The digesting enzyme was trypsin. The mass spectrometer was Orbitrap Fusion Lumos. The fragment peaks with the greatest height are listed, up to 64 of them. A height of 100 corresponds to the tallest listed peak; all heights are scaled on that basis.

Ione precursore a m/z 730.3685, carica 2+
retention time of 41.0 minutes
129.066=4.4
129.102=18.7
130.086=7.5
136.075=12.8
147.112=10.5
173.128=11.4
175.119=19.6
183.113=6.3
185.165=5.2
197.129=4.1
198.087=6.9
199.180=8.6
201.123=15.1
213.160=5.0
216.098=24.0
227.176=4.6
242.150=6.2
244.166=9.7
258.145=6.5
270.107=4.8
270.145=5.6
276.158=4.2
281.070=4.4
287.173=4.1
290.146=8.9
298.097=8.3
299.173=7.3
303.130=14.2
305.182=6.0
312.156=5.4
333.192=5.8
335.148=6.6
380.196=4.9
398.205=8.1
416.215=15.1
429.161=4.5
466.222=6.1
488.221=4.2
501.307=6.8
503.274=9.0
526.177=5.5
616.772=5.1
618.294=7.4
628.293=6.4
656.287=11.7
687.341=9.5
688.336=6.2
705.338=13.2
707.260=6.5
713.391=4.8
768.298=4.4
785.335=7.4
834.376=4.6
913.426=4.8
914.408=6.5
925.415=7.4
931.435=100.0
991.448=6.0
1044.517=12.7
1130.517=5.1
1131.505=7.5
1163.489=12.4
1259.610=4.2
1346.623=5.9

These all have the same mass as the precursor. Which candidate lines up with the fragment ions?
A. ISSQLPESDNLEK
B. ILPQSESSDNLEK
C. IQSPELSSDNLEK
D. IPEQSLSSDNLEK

Answer A: ISSQLPESDNLEK.

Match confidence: high, 99%
Matched peaks: 129.102 -> y1-H2O, 130.086 -> y1-NH3, 147.112 -> y1, 173.128 -> a2, 183.113 -> b2-H2O, 198.087 -> internal SQ-H2O, 201.123 -> b2, 216.098 -> internal SQ, 242.150 -> internal QL, 258.145 -> y2-H2O, 270.145 -> b3-H2O, 276.158 -> y2, 303.130 -> internal SSQ, 398.205 -> b4-H2O, 416.215 -> b4, 429.161 -> internal PESD, 466.222 -> y8^2+, 503.274 -> y4, 656.287 -> internal PESDNL, 687.341 -> y6-H2O, 705.338 -> y6, 834.376 -> y7, 913.426 -> y8-H2O, 914.408 -> y8-NH3, 931.435 -> y8, 1044.517 -> y9, 1259.610 -> y11, 1346.623 -> y12